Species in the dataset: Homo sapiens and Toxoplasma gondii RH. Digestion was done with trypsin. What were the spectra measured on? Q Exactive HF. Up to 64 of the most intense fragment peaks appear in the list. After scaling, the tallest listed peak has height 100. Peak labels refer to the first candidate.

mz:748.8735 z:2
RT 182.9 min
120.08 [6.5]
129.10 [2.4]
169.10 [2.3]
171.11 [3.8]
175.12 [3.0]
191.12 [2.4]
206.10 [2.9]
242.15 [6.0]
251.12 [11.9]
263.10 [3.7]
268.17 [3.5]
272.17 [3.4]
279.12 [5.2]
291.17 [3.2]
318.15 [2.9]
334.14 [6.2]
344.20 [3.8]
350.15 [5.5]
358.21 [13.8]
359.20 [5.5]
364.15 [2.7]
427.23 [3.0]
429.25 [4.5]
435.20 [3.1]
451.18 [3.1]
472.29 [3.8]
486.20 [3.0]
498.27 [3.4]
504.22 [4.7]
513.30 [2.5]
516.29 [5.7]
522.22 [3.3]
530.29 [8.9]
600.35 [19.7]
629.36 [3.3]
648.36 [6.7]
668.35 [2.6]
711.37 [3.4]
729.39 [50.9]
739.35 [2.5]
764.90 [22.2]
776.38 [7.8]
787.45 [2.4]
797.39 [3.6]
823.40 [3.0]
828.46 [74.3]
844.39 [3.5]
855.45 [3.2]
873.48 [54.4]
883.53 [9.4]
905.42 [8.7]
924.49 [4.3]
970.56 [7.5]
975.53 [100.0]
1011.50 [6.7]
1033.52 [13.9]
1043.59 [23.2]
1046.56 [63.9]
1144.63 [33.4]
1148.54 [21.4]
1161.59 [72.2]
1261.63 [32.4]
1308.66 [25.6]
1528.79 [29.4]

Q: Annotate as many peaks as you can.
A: [(175.12, "y1 +R"), (272.17, "y2 +P"), (359.20, "y3 +S"), (472.29, "y4 +I"), (600.35, "y5 +Q"), (729.39, "y6 +E"), (828.46, "y7 +V"), (975.53, "y8 +F"), (1046.56, "y9 +A"), (1161.59, "y10 +D"), (1308.66, "y11 +F"), (451.18, "b4"), (522.22, "b5 +A"), (711.37, "y6-18"), (318.15, "b3-18"), (242.15, "QI internal"), (263.10, "FD internal"), (334.14, "FDA internal"), (364.15, "TFD internal"), (120.08, "immonium F")]

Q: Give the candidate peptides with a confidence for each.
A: STFDAFVEQISPR
ID confidence: 99%

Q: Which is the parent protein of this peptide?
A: Peptidase domain-containin Ubiquilin-4 (BN1205_095700, A0A125YU42, Toxoplasma gondii), residues 101 to 113.

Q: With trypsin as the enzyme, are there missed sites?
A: There are none.

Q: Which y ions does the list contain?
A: y1, y2, y3, y4, y5, y6, y7, y8, y9, y10 and y11.